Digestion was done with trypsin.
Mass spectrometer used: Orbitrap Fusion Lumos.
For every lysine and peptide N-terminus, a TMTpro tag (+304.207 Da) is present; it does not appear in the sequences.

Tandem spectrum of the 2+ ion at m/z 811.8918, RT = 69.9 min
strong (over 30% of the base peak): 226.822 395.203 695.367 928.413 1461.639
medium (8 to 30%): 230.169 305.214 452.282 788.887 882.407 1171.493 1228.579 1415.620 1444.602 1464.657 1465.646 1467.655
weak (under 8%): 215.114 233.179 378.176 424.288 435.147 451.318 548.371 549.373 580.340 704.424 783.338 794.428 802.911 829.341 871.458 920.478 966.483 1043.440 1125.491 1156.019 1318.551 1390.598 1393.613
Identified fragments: 215.114 (y2-NH3) | 305.214 (whole tag) | 378.176 (y3-NH3) | 395.203 (y3) | 424.288 (a1) | 435.147 (internal-GS(fo)FD) | 452.282 (b1) | 580.340 (b2) | 695.367 (b3) | 794.428 (b4) | 829.341 (y7) | 928.413 (y8) | 966.483 (b6) | 1043.440 (y9) | 1171.493 (y10) | 1228.579 (b8)
Proposed sequence: FQDVGS(fo)FDYGR
Confidence: 0.85
Modifications: formylation on S6; Formula: C67[13C]7H104N16[15N]2O23; Precursor error: -0.4 ppm; Order not shown by the fragments: G5-S6, F7-D8, Y9-R11